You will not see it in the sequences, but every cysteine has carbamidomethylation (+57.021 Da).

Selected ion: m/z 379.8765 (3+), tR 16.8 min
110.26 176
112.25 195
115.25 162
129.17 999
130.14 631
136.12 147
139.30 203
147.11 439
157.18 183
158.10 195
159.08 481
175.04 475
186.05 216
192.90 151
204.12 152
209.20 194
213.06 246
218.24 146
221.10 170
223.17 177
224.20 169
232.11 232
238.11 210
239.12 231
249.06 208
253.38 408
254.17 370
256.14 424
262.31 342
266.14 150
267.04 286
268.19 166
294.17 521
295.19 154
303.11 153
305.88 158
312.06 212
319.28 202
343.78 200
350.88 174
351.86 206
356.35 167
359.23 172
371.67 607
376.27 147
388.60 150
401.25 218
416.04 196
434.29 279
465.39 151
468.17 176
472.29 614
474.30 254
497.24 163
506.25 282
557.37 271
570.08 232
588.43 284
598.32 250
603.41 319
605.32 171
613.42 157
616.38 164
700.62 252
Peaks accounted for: immonium H = 110.26, a1 or y1-H2O = 129.17, y1 = 147.11, immonium W = 159.08, a2 = 266.14, b2 = 294.17, b5^2 = 303.11, y3 = 434.29, b4 = 506.25, b5 = 605.32
Possible identities:
* RHPDVVWTK | probable, 95%
Calculated mass: 1136.6091 Da
Precursor mass error: -1.2 ppm
Bonds covered: 5 of 8
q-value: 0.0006
Measured neutral mass: 1136.608 Da
Residues the ladder does not order: R1-H2, P3-D4, W7-T8

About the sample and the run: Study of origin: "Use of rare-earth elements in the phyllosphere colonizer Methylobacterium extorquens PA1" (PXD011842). This one is from Methylorubrum extorquens PA1. The sample: strain: PA1; material: bacterial cells. Cleaved with trypsin. The instrument in this experiment was Orbitrap Fusion; ions were fragmented by HCD. The fragment scans are low resolution (about ±0.5 m/z).